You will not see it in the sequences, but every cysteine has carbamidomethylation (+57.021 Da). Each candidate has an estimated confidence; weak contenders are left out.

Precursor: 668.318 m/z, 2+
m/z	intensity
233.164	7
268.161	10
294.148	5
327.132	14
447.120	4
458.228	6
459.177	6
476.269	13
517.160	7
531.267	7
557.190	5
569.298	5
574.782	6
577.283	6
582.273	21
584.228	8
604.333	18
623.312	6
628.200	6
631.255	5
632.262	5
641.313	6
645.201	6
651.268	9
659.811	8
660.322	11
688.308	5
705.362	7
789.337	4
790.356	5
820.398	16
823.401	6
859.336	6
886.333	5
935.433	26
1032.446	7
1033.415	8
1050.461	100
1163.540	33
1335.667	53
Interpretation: ATIDDDTQSELK 0.99
Bonds covered: 7 of 11
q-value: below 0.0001
Organism: Flavobacterium johnsoniae
Observed mass: 1334.621 Da
Matched peaks: 268.16 (b3-H2O) | 476.27 (y4) | 582.27 (y10²⁺) | 604.33 (y5) | 631.26 (b6) | 659.81 (prec-NH3²⁺) | 820.40 (y7) | 935.43 (y8) | 1032.45 (y9-H2O) | 1033.42 (y9-NH3) | 1050.46 (y9) | 1163.54 (y10)

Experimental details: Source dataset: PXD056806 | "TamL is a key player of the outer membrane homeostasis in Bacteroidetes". Sample origin: Flavobacterium johnsoniae. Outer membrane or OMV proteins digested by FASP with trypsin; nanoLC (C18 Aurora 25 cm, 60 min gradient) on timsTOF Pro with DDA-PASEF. Recorded for this sample: medium: CYE medium. Peptides were produced with trypsin as the protease. Data were collected on timsTOF Pro.